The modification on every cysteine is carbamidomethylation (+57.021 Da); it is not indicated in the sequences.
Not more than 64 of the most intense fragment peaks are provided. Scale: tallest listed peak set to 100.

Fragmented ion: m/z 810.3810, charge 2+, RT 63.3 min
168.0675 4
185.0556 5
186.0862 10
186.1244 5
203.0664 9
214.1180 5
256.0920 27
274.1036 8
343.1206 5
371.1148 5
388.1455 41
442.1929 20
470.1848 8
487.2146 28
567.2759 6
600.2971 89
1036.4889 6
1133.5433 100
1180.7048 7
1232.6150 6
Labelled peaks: [(600.2971, "y(6)"), (1036.4889, "y(10)"), (1133.5433, "y(11)"), (567.2759, "y(11)²⁺"), (1232.6150, "y(12)"), (203.0664, "b(2)"), (274.1036, "b(3)"), (388.1455, "b(4)"), (487.2146, "b(5)"), (185.0556, "b(2)-H2O"), (256.0920, "b(3)-H2O"), (371.1148, "b(4)-NH3"), (470.1848, "b(5)-NH3"), (186.0862, "int(AN)"), (186.1244, "int(NV-CO)"), (214.1180, "int(NV)")]
Ranked matches:
1) DSANVPSSYVPSGPDK [high]
Elemental formula: C69H106N18O27; Intensity explained: 91%; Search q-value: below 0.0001; Protein match: HicB-like antitoxin of toxin-antitoxin system domain-containing protein (CHLRE_03g157450v5, A0A2K3DW46); Location: 107-122; Organism: Chlamydomonas reinhardtii; Precursor neutral mass: 1618.747 Da; Order not shown by the fragments: D1-S2, S7-V10, P11-K16

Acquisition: The sample comes from Chlamydomonas reinhardtii. Sample details: material: soluble secretome of mating gametes; extract: SDS-PAGE gel slice, tryptic digest. Proteins were proteolysed with trypsin. The spectra were recorded on Orbitrap Fusion.